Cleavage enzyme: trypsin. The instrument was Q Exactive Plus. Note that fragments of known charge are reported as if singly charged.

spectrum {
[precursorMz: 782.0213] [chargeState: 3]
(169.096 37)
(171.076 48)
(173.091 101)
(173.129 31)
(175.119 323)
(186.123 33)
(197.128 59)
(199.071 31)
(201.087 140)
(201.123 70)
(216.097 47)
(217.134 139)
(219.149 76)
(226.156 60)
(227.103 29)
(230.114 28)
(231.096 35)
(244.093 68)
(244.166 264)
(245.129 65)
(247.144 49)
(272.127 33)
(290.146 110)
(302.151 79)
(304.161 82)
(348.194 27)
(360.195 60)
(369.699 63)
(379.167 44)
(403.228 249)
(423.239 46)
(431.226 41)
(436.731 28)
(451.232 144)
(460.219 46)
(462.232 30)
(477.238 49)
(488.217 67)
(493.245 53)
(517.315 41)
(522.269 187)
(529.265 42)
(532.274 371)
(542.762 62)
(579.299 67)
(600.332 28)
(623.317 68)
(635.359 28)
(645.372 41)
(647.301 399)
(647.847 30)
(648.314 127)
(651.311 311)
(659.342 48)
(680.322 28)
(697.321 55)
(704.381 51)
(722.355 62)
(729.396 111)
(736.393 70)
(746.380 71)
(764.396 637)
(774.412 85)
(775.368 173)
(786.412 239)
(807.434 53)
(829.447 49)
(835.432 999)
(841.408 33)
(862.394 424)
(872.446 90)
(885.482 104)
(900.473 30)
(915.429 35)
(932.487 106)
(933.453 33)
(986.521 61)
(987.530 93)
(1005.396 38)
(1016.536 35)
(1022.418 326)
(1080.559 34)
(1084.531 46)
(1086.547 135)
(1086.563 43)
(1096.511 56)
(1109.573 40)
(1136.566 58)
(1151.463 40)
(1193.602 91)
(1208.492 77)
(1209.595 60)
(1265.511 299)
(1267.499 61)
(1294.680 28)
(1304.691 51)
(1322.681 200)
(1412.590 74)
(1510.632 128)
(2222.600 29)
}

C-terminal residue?
Arginine, i.e. R.

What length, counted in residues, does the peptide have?
It has 21 residues.

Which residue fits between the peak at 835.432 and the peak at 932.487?
The gap equals 97.055 and corresponds to proline (P), which has a residue mass of 97.053.

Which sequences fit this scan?
AELHAEIAPFGGEC(cam)SQN(deam)EIDR [0.99]

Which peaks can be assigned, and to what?
175.119 y1 +R | 290.146 y2 +D | 403.228 y3 +I | 532.274 y4 +E | 647.301 y5 +N(deam) | 775.368 y6 +Q | 862.394 y7 +S | 1022.418 y8 +C(cam) | 1151.463 y9 +E | 1208.492 y10 +G | 1265.511 y11 +G | 1412.590 y12 +F | 201.087 b2 +AE | 451.232 b4 +LH | 522.269 b5 +A | 651.311 b6 +E | 764.396 b7 +I | 835.432 b8 +A | 932.487 b9 +P | 1136.566 b11 +FG | 1193.602 b12 +G | 1005.396 y8-17 | 746.380 b7-18 | 173.091 a2 | 423.239 a4 | 623.317 a6 | 807.434 a8 | 169.096 int. AP | 216.097 int. SQ | 217.134 int. PF-28 | 244.093 int. QN(deam) | 245.129 int. PF | 302.151 int. PFG | 488.217 int. PFGGE

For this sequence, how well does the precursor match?
Calculated m/z 782.0219 implies an error of -0.7 ppm.